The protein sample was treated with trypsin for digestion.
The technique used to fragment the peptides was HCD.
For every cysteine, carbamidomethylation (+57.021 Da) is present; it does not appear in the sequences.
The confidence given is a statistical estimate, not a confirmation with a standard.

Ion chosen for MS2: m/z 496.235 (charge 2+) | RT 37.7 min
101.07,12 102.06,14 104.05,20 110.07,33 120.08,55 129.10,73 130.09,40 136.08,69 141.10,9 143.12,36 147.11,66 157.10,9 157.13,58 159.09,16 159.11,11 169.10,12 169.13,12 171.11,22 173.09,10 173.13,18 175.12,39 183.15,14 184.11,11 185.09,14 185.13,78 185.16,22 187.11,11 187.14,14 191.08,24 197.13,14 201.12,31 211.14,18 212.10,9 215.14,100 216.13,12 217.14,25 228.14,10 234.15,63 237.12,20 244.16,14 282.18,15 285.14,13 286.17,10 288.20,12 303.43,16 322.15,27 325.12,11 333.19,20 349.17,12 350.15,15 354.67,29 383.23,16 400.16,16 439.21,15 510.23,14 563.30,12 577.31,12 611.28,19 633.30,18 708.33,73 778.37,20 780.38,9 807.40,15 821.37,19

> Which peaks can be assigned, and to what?
147.11 y1 +K, 234.15 y2 +S, 349.17 y3 +N[+0.9840], 633.30 y5 +HF, 780.38 y6 +F, 439.21 y7^2+ +P, 212.10 b2 +NP, 322.15 b5^2+ +FHF, 129.10 y1-H2O, 130.09 y1-NH3, 216.13 y2-H2O, 184.11 a2, 400.16 internal HFN[+0.9840], 110.07 imm. H, 120.08 imm. F

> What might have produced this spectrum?
NPFHFN[+0.9840]SK
P(correct): 0.99

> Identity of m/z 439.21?
You are looking at y7^2+ at m/z 439.21, which corresponds to the last 7 residues (PFHFNSK), charge 2+.